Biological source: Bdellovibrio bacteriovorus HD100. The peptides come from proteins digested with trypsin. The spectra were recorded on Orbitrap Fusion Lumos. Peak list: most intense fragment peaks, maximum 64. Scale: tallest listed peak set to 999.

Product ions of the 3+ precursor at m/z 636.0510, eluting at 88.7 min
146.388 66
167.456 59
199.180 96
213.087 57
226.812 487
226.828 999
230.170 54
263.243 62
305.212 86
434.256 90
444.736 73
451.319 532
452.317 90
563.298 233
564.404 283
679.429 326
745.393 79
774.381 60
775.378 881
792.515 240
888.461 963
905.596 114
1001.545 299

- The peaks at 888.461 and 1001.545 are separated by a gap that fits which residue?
  The peaks are 113.084 apart, matching leucine or isoleucine (L/I) with residue mass 113.084.

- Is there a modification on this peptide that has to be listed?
  Yes, it has a TMTpro tag on the N-terminus and a TMTpro tag on K11.

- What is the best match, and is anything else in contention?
  #1 (tmtpro)-EEPDIILLDLK(tmtpro): 0.99

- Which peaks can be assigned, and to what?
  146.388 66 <?>
167.456 59 <?>
199.180 96 <?>
213.087 57 <internal PD>
226.812 487 <?>
226.828 999 <?>
230.170 54 <?>
263.243 62 <?>
305.212 86 <intact tag>
434.256 90 <b1>
444.736 73 <?>
451.319 532 <y1>
452.317 90 <?>
563.298 233 <b2>
564.404 283 <y2>
679.429 326 <y3>
745.393 79 <?>
774.381 60 <?>
775.378 881 <b4>
792.515 240 <y4>
888.461 963 <b5>
905.596 114 <y5>
1001.545 299 <b6>

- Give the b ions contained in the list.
  b1, b2, b4, b5 and b6.